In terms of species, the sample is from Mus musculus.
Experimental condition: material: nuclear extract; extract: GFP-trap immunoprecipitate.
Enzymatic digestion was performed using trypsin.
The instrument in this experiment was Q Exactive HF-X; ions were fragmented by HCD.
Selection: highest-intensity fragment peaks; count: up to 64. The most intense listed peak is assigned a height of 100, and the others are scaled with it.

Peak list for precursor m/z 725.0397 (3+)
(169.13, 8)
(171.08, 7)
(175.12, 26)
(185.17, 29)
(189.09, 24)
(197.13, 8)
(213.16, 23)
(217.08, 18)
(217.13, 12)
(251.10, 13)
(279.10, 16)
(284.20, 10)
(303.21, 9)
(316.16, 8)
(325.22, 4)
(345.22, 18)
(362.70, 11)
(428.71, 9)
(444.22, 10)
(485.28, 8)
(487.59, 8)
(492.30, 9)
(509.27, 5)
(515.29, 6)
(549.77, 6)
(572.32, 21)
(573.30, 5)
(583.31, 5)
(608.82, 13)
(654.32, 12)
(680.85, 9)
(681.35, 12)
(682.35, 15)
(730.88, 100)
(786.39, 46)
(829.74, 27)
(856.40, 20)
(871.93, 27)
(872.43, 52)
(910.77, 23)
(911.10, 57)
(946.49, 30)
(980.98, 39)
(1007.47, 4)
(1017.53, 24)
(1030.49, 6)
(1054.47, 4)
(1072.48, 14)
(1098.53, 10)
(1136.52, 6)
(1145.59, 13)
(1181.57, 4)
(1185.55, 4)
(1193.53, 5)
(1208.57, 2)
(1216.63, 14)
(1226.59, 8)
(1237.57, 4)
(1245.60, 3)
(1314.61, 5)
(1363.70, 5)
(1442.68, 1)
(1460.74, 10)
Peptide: LVAFGTSHGFGLFDHQQRR
Conf.: 0.90
Modified residues: none
Formula: C98H145N31O26
Share of listed intensity explained: 26%
Backbone bonds with an ion: 6 of 18
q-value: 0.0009
Organism: Mus musculus
Residues the ladder does not order: L1-V2, G5-H8, G9-D14, H15-R18
Interpreted peaks: y1 at 175.12, a2 at 185.17, b2 at 213.16, b3 at 284.20, y5^2 at 362.70, y17^3 at 654.32, y11^2 at 680.85, y11^2 iso1 at 681.35, y15^2 at 871.93, y15^2 iso1 at 872.43, y17^2 at 980.98